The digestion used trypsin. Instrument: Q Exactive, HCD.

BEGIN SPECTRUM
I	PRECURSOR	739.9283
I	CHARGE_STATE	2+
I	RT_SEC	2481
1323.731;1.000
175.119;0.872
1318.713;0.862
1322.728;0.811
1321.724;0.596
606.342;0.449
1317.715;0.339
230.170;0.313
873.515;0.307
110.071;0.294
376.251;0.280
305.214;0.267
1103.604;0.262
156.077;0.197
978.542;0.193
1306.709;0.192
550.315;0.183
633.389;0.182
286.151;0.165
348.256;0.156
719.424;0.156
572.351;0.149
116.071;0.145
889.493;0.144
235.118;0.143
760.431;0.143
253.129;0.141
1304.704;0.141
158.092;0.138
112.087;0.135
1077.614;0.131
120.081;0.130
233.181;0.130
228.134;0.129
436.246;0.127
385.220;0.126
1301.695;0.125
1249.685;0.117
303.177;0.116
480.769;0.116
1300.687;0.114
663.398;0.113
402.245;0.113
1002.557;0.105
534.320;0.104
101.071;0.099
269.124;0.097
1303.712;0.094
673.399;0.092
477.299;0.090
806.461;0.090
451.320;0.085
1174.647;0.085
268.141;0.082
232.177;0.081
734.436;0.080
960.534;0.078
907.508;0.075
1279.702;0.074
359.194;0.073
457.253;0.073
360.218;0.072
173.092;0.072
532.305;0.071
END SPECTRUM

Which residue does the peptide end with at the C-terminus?
R = arginine.

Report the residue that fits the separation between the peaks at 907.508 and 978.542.
The peaks are 71.034 apart, matching alanine (A) with residue mass 71.037.

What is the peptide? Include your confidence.
1) (+304.21)-ATEISTAVVQR: firm, 99%

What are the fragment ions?
101.071 is imm Q; 112.087 is imm R-NH3; 158.092 is y1-NH3; 175.119 is y1; 286.151 is y2-NH3; 303.177 is y2; 305.214 is whole tag; 348.256 is a1; 359.194 is internal-STAV; 376.251 is b1; 385.220 is y3-NH3; 402.245 is y3; 477.299 is b2; 572.351 is y5; 606.342 is b3; 673.399 is y6; 719.424 is b4; 760.431 is y7; 806.461 is b5; 873.515 is y8; 889.493 is b6-H2O; 907.508 is b6; 960.534 is b7-H2O; 978.542 is b7; 1002.557 is y9; 1077.614 is b8; 1103.604 is y10

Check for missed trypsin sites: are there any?
No, none.

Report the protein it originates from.
Formin-binding protein 4 (FNBP4, Q8N3X1), residues 793 to 803.

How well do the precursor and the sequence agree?
Expected m/z 739.9285; deviation -0.3 ppm.

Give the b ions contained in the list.
b1, b2, b3, b4, b5, b6, b7 and b8.